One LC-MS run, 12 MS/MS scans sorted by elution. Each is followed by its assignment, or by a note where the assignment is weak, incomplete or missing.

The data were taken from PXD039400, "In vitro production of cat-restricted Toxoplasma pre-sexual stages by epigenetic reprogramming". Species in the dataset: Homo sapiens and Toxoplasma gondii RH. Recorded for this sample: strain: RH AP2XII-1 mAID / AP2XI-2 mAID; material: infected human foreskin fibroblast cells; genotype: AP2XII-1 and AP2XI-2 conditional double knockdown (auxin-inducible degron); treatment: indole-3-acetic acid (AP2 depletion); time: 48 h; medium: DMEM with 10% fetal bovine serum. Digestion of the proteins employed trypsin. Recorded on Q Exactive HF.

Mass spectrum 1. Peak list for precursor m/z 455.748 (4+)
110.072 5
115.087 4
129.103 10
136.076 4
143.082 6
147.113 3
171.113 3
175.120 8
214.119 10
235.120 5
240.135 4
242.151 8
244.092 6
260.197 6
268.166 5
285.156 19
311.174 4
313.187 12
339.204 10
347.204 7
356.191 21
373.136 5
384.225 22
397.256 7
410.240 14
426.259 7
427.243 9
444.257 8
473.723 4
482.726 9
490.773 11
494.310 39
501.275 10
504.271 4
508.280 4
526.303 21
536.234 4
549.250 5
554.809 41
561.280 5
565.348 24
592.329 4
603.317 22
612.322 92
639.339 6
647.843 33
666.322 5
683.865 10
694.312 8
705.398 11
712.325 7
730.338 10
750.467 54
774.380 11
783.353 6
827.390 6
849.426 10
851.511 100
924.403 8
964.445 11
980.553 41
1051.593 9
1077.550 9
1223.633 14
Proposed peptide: AAVAAAAAN[Deamidated]GAETGKAPHLK
Assignment confidence: 90%
Neutral mass: 1818.963 Da
Peak labels:
110.072 5 H immonium
115.087 4 a2
129.103 10 y1-H2O
136.076 4 none
143.082 6 b2
147.113 3 y1
171.113 3 internal AV
175.120 8 none
214.119 10 internal AAA
235.120 5 internal PH
240.135 4 none
242.151 8 b3
244.092 6 internal AN[Deamidated]G
260.197 6 y2
268.166 5 none
285.156 19 internal AAAA
311.174 4 none
313.187 12 b4
339.204 10 none
347.204 7 none
356.191 21 none
373.136 5 internal N[Deamidated]GAE
384.225 22 b5
397.256 7 y3
410.240 14 none
426.259 7 y8²⁺
427.243 9 none
444.257 8 none
473.723 4 none
482.726 9 none
490.773 11 none
494.310 39 y4
501.275 10 none
504.271 4 none
508.280 4 none
526.303 21 b7
536.234 4 none
549.250 5 none
554.809 41 y11²⁺
561.280 5 none
565.348 24 y5
592.329 4 none
603.317 22 y12-H2O²⁺
612.322 92 y12²⁺
639.339 6 none
647.843 33 y13²⁺
666.322 5 none
683.865 10 none
694.312 8 none
705.398 11 none
712.325 7 none
730.338 10 none
750.467 54 y7
774.380 11 none
783.353 6 none
827.390 6 none
849.426 10 none
851.511 100 y8
924.403 8 none
964.445 11 none
980.553 41 y9
1051.593 9 y10
1077.550 9 none
1223.633 14 y12

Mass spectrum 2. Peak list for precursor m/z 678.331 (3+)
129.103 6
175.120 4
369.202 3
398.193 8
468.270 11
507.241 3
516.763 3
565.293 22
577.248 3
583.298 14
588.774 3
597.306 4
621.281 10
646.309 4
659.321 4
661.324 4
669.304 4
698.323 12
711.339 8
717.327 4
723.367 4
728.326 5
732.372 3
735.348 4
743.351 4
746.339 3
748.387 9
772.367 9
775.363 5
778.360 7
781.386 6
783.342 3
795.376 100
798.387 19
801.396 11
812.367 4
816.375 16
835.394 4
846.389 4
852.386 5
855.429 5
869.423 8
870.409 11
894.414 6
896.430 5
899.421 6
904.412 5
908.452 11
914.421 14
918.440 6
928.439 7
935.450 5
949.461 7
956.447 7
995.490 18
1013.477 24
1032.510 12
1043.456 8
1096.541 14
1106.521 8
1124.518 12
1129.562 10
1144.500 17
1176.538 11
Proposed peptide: YKPAGGSSSTTSLPDDVGHR at M+1
Assignment confidence: 99%
Neutral mass: 2031.971 Da (M+1 peak)
Peak labels:
129.103 6 none
175.120 4 y1
369.202 3 y3
398.193 8 y7²⁺
468.270 11 y4
507.241 3 none
516.763 3 none
565.293 22 y5-H2O
577.248 3 none
583.298 14 y5
588.774 3 none
597.306 4 none
621.281 10 none
646.309 4 none
659.321 4 b14-NH3²⁺
661.324 4 b7
669.304 4 none
698.323 12 y6
711.339 8 none
717.327 4 none
723.367 4 none
728.326 5 none
732.372 3 none
735.348 4 none
743.351 4 none
746.339 3 none
748.387 9 none
772.367 9 none
775.363 5 none
778.360 7 y7-NH3
781.386 6 none
783.342 3 none
795.376 100 y7
798.387 19 none
801.396 11 none
812.367 4 none
816.375 16 none
835.394 4 b9
846.389 4 none
852.386 5 b18-NH3²⁺
855.429 5 none
869.423 8 none
870.409 11 none
894.414 6 none
896.430 5 none
899.421 6 none
904.412 5 none
908.452 11 y8
914.421 14 none
918.440 6 b10-H2O
928.439 7 none
935.450 5 none
949.461 7 none
956.447 7 none
995.490 18 y9
1013.477 24 none
1032.510 12 none
1043.456 8 none
1096.541 14 y10
1106.521 8 b12-H2O
1124.518 12 b12
1129.562 10 none
1144.500 17 none
1176.538 11 none

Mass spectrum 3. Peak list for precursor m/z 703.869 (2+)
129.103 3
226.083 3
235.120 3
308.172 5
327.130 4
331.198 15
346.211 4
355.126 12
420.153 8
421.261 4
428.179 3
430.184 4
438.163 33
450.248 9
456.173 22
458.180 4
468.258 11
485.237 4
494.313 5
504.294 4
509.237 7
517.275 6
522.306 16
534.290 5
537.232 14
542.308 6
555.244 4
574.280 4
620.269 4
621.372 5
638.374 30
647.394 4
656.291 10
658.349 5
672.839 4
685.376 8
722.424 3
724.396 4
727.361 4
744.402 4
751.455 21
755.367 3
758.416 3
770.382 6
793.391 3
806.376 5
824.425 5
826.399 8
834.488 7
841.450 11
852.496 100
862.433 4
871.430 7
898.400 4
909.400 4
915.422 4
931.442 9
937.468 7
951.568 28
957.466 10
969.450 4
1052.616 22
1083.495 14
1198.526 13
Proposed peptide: AN[Ammonia-loss]GETVTIGIHPSK
Assignment confidence: 70%
Runners-up: something unlisted 30%
Neutral mass: 1405.723 Da
Peak labels:
129.103 3 y1-H2O
226.083 3 b3
235.120 3 internal HP
308.172 5 internal GIH
327.130 4 a4
331.198 15 y3
346.211 4 none
355.126 12 b4
420.153 8 none
421.261 4 internal IGIH
428.179 3 a5
430.184 4 none
438.163 33 b5-H2O
450.248 9 y4-H2O
456.173 22 b5
458.180 4 none
468.258 11 y4
485.237 4 none
494.313 5 none
504.294 4 none
509.237 7 none
517.275 6 none
522.306 16 none
534.290 5 none
537.232 14 b6-H2O
542.308 6 none
555.244 4 b6
574.280 4 none
620.269 4 none
621.372 5 none
638.374 30 none
647.394 4 none
656.291 10 b7
658.349 5 none
672.839 4 none
685.376 8 none
722.424 3 none
724.396 4 none
727.361 4 none
744.402 4 none
751.455 21 y7
755.367 3 none
758.416 3 none
770.382 6 none
793.391 3 none
806.376 5 none
824.425 5 none
826.399 8 b9
834.488 7 y8-H2O
841.450 11 none
852.496 100 y8
862.433 4 none
871.430 7 none
898.400 4 none
909.400 4 none
915.422 4 none
931.442 9 none
937.468 7 none
951.568 28 y9
957.466 10 none
969.450 4 none
1052.616 22 y10
1083.495 14 none
1198.526 13 none

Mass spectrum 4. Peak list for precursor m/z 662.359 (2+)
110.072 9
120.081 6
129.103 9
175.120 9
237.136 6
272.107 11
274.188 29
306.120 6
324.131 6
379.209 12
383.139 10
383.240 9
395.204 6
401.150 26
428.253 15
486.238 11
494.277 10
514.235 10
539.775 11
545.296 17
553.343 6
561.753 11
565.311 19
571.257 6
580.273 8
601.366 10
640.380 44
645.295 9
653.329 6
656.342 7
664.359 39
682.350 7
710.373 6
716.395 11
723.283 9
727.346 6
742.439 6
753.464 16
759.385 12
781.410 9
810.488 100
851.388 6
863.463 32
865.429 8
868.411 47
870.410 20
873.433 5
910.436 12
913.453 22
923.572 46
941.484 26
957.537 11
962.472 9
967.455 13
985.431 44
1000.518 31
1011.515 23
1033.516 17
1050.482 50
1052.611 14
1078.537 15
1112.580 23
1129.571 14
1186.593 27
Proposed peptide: C[Pyro-carbamidomethyl]KELGISAVHVK
Assignment confidence: 75%
Runners-up: something unlisted 25%
Neutral mass: 1322.703 Da
Peak labels:
110.072 9 H immonium
120.081 6 none
129.103 9 y1-H2O
175.120 9 none
237.136 6 none
272.107 11 b2
274.188 29 none
306.120 6 none
324.131 6 none
379.209 12 none
383.139 10 b3-H2O
383.240 9 y3
395.204 6 internal SAVH
401.150 26 b3
428.253 15 internal KELG
486.238 11 a4
494.277 10 none
514.235 10 b4
539.775 11 b10²⁺
545.296 17 none
553.343 6 y5
561.753 11 none
565.311 19 none
571.257 6 b5
580.273 8 none
601.366 10 none
640.380 44 y6
645.295 9 none
653.329 6 none
656.342 7 none
664.359 39 none
682.350 7 none
710.373 6 none
716.395 11 none
723.283 9 none
727.346 6 none
742.439 6 none
753.464 16 y7
759.385 12 none
781.410 9 none
810.488 100 y8
851.388 6 none
863.463 32 none
865.429 8 none
868.411 47 none
870.410 20 none
873.433 5 none
910.436 12 none
913.453 22 none
923.572 46 y9
941.484 26 b9
957.537 11 none
962.472 9 none
967.455 13 none
985.431 44 none
1000.518 31 none
1011.515 23 none
1033.516 17 none
1050.482 50 none
1052.611 14 y10
1078.537 15 b10
1112.580 23 none
1129.571 14 none
1186.593 27 none

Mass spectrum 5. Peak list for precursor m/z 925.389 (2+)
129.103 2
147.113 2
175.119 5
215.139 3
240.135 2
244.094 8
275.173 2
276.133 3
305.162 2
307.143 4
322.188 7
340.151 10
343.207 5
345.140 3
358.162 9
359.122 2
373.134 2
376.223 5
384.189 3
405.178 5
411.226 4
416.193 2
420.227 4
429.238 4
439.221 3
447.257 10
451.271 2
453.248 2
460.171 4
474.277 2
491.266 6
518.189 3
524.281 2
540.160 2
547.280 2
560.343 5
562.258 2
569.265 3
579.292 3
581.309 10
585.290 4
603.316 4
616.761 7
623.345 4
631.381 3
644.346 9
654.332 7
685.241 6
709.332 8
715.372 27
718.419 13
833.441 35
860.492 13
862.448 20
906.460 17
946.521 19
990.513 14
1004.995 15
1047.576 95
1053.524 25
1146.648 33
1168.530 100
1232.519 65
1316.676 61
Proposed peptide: ELDVC[Carbamidomethyl]PSM[Oxidation]C[Carbamidomethyl]SYALC[Carbamidomethyl]K at M+1
Assignment confidence: 99%
Neutral mass: 1848.763 Da (M+1 peak)
Peak labels:
129.103 2 y1-H2O
147.113 2 y1
175.119 5 none
215.139 3 a2
240.135 2 none
244.094 8 none
275.173 2 none
276.133 3 none
305.162 2 none
307.143 4 y2
322.188 7 none
340.151 10 b3-H2O
343.207 5 none
345.140 3 none
358.162 9 b3
359.122 2 none
373.134 2 none
376.223 5 none
384.189 3 none
405.178 5 none
411.226 4 none
416.193 2 none
420.227 4 y3
429.238 4 none
439.221 3 b4-H2O
447.257 10 none
451.271 2 none
453.248 2 none
460.171 4 none
474.277 2 none
491.266 6 y4
518.189 3 none
524.281 2 none
540.160 2 none
547.280 2 none
560.343 5 none
562.258 2 none
569.265 3 none
579.292 3 none
581.309 10 none
585.290 4 none
603.316 4 none
616.761 7 y10²⁺
623.345 4 none
631.381 3 none
644.346 9 none
654.332 7 y5
685.241 6 none
709.332 8 none
715.372 27 none
718.419 13 none
833.441 35 none
860.492 13 none
862.448 20 none
906.460 17 none
946.521 19 none
990.513 14 none
1004.995 15 none
1047.576 95 none
1053.524 25 none
1146.648 33 none
1168.530 100 none
1232.519 65 y10
1316.676 61 none

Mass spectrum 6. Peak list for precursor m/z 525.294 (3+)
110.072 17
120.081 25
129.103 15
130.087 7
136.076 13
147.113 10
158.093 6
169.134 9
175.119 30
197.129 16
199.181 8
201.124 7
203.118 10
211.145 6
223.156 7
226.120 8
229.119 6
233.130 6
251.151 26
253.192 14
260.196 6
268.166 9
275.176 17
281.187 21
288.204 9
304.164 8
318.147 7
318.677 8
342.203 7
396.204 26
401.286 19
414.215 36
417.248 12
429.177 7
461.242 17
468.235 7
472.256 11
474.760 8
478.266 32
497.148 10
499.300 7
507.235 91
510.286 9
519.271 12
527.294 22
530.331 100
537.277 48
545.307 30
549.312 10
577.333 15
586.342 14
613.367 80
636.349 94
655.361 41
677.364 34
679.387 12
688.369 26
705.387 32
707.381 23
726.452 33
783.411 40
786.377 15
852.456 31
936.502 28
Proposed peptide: HLYLQQLM[Oxidation]LLER at M+1
Assignment confidence: 99%
Neutral mass: 1572.860 Da (M+1 peak)
Peak labels:
110.072 17 H immonium
120.081 25 none
129.103 15 none
130.087 7 none
136.076 13 Y immonium
147.113 10 none
158.093 6 y1-NH3
169.134 9 none
175.119 30 y1
197.129 16 none
199.181 8 none
201.124 7 none
203.118 10 none
211.145 6 none
223.156 7 a2
226.120 8 none
229.119 6 none
233.130 6 none
251.151 26 b2
253.192 14 none
260.196 6 none
268.166 9 none
275.176 17 none
281.187 21 none
288.204 9 none
304.164 8 y2
318.147 7 none
318.677 8 none
342.203 7 none
396.204 26 b3-H2O
401.286 19 none
414.215 36 b3
417.248 12 y3
429.177 7 none
461.242 17 none
468.235 7 none
472.256 11 none
474.760 8 none
478.266 32 none
497.148 10 none
499.300 7 a4
507.235 91 none
510.286 9 none
519.271 12 p-NH3³⁺
527.294 22 b4
530.331 100 y4
537.277 48 none
545.307 30 none
549.312 10 none
577.333 15 none
586.342 14 none
613.367 80 y5-CH4SO
636.349 94 none
655.361 41 b5
677.364 34 y5
679.387 12 none
688.369 26 none
705.387 32 none
707.381 23 none
726.452 33 y6-CH4SO
783.411 40 b6
786.377 15 none
852.456 31 none
936.502 28 none

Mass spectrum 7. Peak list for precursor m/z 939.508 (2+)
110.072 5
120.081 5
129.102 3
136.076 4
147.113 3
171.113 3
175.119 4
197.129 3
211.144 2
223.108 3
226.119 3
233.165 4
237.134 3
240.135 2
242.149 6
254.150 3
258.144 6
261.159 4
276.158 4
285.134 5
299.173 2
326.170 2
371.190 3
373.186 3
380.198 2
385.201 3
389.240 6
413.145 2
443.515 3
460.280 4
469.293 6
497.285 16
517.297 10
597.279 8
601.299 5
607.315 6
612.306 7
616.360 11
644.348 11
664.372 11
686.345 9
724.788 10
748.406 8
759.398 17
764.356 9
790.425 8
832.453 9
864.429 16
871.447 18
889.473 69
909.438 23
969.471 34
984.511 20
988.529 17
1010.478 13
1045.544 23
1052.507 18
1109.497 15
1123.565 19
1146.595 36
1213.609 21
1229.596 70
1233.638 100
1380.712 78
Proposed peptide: FIVHFSGTVGPAFGAIEK at M+1
Assignment confidence: 99%
Neutral mass: 1877.001 Da (M+1 peak)
Peak labels:
110.072 5 H immonium
120.081 5 F immonium
129.102 3 y1-H2O
136.076 4 none
147.113 3 y1
171.113 3 none
175.119 4 none
197.129 3 none
211.144 2 none
223.108 3 none
226.119 3 internal GPA
233.165 4 a2
237.134 3 internal VH
240.135 2 none
242.149 6 internal GAI
254.150 3 internal VGP
258.144 6 y2-H2O
261.159 4 b2
276.158 4 y2
285.134 5 internal HF
299.173 2 none
326.170 2 none
371.190 3 internal GAIE
373.186 3 internal GPAF
380.198 2 none
385.201 3 none
389.240 6 y3
413.145 2 none
443.515 3 none
460.280 4 y4
469.293 6 a4
497.285 16 b4
517.297 10 y5
597.279 8 none
601.299 5 none
607.315 6 b12²⁺
612.306 7 none
616.360 11 a5
644.348 11 b5
664.372 11 y6
686.345 9 none
724.788 10 none
748.406 8 none
759.398 17 y15²⁺
764.356 9 none
790.425 8 none
832.453 9 y8
864.429 16 none
871.447 18 b8-H2O
889.473 69 b8
909.438 23 none
969.471 34 none
984.511 20 none
988.529 17 b9
1010.478 13 none
1045.544 23 b10
1052.507 18 none
1109.497 15 none
1123.565 19 none
1146.595 36 y12
1213.609 21 none
1229.596 70 none
1233.638 100 y13
1380.712 78 y14

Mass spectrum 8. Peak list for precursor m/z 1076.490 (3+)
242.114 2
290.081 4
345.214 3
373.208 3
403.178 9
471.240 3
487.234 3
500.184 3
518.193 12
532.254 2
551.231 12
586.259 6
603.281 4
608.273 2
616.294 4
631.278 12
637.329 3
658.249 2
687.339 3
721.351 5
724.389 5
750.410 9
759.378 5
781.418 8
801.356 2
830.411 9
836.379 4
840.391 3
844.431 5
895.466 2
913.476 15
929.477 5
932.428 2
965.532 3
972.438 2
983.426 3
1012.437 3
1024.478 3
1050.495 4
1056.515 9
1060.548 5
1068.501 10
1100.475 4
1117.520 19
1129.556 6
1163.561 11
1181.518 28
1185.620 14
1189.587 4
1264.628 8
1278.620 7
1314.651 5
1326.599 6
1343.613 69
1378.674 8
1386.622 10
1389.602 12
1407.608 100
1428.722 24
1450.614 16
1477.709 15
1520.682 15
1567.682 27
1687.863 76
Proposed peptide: HDIGTLLYFEQC[Carbamidomethyl]GVAAPVC[Carbamidomethyl]EGDLEPC[Carbamidomethyl]M[Oxidation]K at M+2
Assignment confidence: 80%
Runners-up: something unlisted 20%
Neutral mass: 3226.448 Da (M+2 peak)
Peak labels:
242.114 2 none
290.081 4 none
345.214 3 none
373.208 3 none
403.178 9 none
471.240 3 none
487.234 3 y4-CH4SO
500.184 3 none
518.193 12 none
532.254 2 none
551.231 12 y4
586.259 6 none
603.281 4 none
608.273 2 none
616.294 4 none
631.278 12 none
637.329 3 b6
658.249 2 none
687.339 3 none
721.351 5 none
724.389 5 none
750.410 9 b7
759.378 5 none
781.418 8 none
801.356 2 none
830.411 9 none
836.379 4 none
840.391 3 none
844.431 5 none
895.466 2 b8-H2O
913.476 15 b8
929.477 5 none
932.428 2 none
965.532 3 none
972.438 2 none
983.426 3 none
1012.437 3 none
1024.478 3 none
1050.495 4 none
1056.515 9 none
1060.548 5 b9
1068.501 10 none
1100.475 4 none
1117.520 19 none
1129.556 6 none
1163.561 11 none
1181.518 28 none
1185.620 14 none
1189.587 4 b10
1264.628 8 none
1278.620 7 none
1314.651 5 none
1326.599 6 none
1343.613 69 none
1378.674 8 none
1386.622 10 b25²⁺
1389.602 12 none
1407.608 100 none
1428.722 24 none
1450.614 16 y12
1477.709 15 none
1520.682 15 none
1567.682 27 none
1687.863 76 none

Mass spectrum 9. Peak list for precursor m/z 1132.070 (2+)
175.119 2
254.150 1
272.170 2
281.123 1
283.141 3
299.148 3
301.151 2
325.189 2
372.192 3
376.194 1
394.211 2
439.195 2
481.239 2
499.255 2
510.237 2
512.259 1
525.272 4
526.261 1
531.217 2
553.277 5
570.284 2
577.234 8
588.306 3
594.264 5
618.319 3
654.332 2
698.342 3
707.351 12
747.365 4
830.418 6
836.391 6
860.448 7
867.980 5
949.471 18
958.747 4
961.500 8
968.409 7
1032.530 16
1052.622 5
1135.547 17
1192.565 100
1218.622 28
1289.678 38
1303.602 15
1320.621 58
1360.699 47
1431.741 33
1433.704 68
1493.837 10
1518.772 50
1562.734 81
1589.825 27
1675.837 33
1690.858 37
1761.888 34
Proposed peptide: NSVAQATASAAASVATIEEASGVR at M+2
Assignment confidence: 85%
Runners-up: NSVAQ[Deamidated]ATASAAASVATIEEASGVR at M+1 5%
The 1 Da shift has two readings: isotope or deamidation.
Neutral mass: 2262.125 Da (M+2 peak)
Peak labels for the first candidate:
175.119 2 y1
254.150 1 none
272.170 2 none
281.123 1 none
283.141 3 b3-H2O
299.148 3 none
301.151 2 b3
325.189 2 none
372.192 3 b4
376.194 1 none
394.211 2 none
439.195 2 none
481.239 2 none
499.255 2 none
510.237 2 none
512.259 1 none
525.272 4 none
526.261 1 none
531.217 2 none
553.277 5 b6-H2O
570.284 2 none
577.234 8 none
588.306 3 none
594.264 5 none
618.319 3 y6
654.332 2 none
698.342 3 none
707.351 12 none
747.365 4 y7
830.418 6 none
836.391 6 none
860.448 7 y8
867.980 5 none
949.471 18 none
958.747 4 none
961.500 8 y9
968.409 7 none
1032.530 16 y10
1052.622 5 none
1135.547 17 none
1192.565 100 none
1218.622 28 y12
1289.678 38 y13
1303.602 15 none
1320.621 58 none
1360.699 47 y14
1431.741 33 y15
1433.704 68 none
1493.837 10 none
1518.772 50 y16
1562.734 81 none
1589.825 27 y17
1675.837 33 none
1690.858 37 y18
1761.888 34 y19

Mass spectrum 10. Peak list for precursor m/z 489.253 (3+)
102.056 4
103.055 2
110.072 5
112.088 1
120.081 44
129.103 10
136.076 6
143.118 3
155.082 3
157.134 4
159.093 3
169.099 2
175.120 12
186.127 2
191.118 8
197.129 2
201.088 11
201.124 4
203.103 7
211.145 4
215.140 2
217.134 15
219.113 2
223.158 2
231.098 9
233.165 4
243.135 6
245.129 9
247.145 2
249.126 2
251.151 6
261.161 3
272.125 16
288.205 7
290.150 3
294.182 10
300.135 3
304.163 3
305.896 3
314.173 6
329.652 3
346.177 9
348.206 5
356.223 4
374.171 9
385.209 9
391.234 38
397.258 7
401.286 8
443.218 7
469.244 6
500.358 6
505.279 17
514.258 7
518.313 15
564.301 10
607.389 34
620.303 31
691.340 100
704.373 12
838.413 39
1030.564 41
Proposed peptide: AEALELFADNPFK at M+1
Assignment confidence: 99%
Neutral mass: 1464.737 Da (M+1 peak)
Peak labels:
102.056 4 E immonium
103.055 2 none
110.072 5 none
112.088 1 none
120.081 44 F immonium
129.103 10 y1-H2O
136.076 6 none
143.118 3 none
155.082 3 none
157.134 4 none
159.093 3 none
169.099 2 none
175.120 12 none
186.127 2 none
191.118 8 internal FA-CO
197.129 2 none
201.088 11 b2
201.124 4 none
203.103 7 none
211.145 4 none
215.140 2 internal LE-CO
217.134 15 internal PF-CO
219.113 2 internal FA
223.158 2 none
231.098 9 none
233.165 4 internal LF-CO
243.135 6 internal LE
245.129 9 internal PF
247.145 2 none
249.126 2 none
251.151 6 none
261.161 3 internal LF
272.125 16 b3
288.205 7 none
290.150 3 none
294.182 10 y2
300.135 3 none
304.163 3 none
305.896 3 none
314.173 6 internal EAL
329.652 3 none
346.177 9 y6²⁺
348.206 5 none
356.223 4 none
374.171 9 none
385.209 9 b4
391.234 38 y3
397.258 7 none
401.286 8 none
443.218 7 internal EALE
469.244 6 none
500.358 6 none
505.279 17 y4
514.258 7 b5
518.313 15 none
564.301 10 none
607.389 34 none
620.303 31 y5
691.340 100 y6
704.373 12 none
838.413 39 y7
1030.564 41 none

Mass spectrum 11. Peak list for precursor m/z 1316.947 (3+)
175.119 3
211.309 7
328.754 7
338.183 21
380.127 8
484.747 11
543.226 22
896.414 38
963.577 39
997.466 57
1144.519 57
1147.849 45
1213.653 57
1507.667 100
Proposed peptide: QM[Oxidation]GNILMTYGEPLTTEEFNALAAEYFTSDQIDYR at M+1
Assignment confidence: 50%
Runners-up: something unlisted 50%
Neutral mass: 3947.819 Da (M+1 peak)
Peak labels:
175.119 3 y1
211.309 7 none
328.754 7 none
338.183 21 y2
380.127 8 none
484.747 11 none
543.226 22 b5-NH3
896.414 38 y7
963.577 39 none
997.466 57 y8
1144.519 57 y9
1147.849 45 none
1213.653 57 none
1507.667 100 y12

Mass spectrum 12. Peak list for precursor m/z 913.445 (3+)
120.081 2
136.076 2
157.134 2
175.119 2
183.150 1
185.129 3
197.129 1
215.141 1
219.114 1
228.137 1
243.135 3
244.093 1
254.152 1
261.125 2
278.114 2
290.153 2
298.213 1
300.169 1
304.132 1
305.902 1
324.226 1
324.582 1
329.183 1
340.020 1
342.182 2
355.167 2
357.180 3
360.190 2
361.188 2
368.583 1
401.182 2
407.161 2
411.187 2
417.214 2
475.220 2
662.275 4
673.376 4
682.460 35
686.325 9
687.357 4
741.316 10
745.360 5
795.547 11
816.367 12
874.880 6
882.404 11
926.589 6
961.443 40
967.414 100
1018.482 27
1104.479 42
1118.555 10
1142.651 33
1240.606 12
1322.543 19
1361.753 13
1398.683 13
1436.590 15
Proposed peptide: AILENYISALNTLW[Dioxidation]HPEC[Carbamidomethyl]FVC[Carbamidomethyl]R
Assignment confidence: 40%
Runners-up: something unlisted 60%
Neutral mass: 2737.313 Da
Peak labels:
120.081 2 F immonium
136.076 2 Y immonium
157.134 2 a2
175.119 2 y1
183.150 1 none
185.129 3 b2
197.129 1 internal TL-H2O
215.141 1 internal TL
219.114 1 none
228.137 1 internal LN
243.135 3 internal LE
244.093 1 internal EN
254.152 1 none
261.125 2 none
278.114 2 internal NY
290.153 2 none
298.213 1 b3
300.169 1 none
304.132 1 none
305.902 1 none
324.226 1 none
324.582 1 none
329.183 1 internal LNT
340.020 1 none
342.182 2 none
355.167 2 none
357.180 3 internal LEN
360.190 2 none
361.188 2 none
368.583 1 none
401.182 2 none
407.161 2 none
411.187 2 none
417.214 2 none
475.220 2 none
662.275 4 none
673.376 4 none
682.460 35 none
686.325 9 none
687.357 4 none
741.316 10 y5
745.360 5 none
795.547 11 none
816.367 12 none
874.880 6 none
882.404 11 y13²⁺
926.589 6 none
961.443 40 y15²⁺
967.414 100 y7
1018.482 27 none
1104.479 42 y8
1118.555 10 none
1142.651 33 none
1240.606 12 none
1322.543 19 y9
1361.753 13 none
1398.683 13 none
1436.590 15 none